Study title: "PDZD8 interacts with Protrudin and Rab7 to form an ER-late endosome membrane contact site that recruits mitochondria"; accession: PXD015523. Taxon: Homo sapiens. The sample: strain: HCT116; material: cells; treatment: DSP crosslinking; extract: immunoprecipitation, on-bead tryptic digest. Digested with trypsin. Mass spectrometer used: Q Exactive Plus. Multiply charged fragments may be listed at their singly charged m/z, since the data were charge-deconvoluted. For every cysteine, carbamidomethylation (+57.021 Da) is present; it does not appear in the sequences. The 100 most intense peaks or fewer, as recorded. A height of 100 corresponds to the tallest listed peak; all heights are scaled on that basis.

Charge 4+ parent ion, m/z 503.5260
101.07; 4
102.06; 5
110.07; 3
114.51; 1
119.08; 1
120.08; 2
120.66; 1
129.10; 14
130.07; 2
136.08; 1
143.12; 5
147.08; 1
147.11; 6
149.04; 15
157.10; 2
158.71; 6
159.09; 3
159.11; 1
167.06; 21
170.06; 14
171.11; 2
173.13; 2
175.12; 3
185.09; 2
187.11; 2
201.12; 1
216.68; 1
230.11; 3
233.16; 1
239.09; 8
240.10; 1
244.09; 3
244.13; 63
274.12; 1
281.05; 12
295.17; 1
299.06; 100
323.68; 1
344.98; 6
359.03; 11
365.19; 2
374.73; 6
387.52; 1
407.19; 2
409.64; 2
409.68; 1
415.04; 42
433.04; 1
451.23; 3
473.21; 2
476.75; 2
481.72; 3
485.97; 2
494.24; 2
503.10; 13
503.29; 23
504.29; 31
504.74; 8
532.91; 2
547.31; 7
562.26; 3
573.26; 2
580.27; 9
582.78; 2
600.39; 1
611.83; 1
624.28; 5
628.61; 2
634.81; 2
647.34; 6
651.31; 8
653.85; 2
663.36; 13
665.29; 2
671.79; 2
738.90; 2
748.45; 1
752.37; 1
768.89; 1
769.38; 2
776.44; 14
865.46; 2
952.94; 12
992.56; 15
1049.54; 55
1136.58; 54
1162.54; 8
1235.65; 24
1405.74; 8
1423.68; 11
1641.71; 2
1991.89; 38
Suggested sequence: LNHVAAGLVSPSLKSDTSSK [near certain, 99%]
Intensity explained: 26%; Backbone bonds with an ion: 12 of 19; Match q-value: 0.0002; From protein: Serine/arginine-rich splicing factor 11 (SRSF11, Q05519); Species: Homo sapiens
Annotated peaks: 147.11: y1+, 624.28: y6+, 752.37: y7+, 865.46: y8+, 476.75: y9++, 1049.54: y10+, 1136.58: y11+, 1235.65: y12+, 1405.74: y14+, 738.90: y15++, 365.19: b3+, 663.36: b7+, 776.44: b8+, 129.10: y1-H2O+, 748.45: a8+, 110.07: imm. H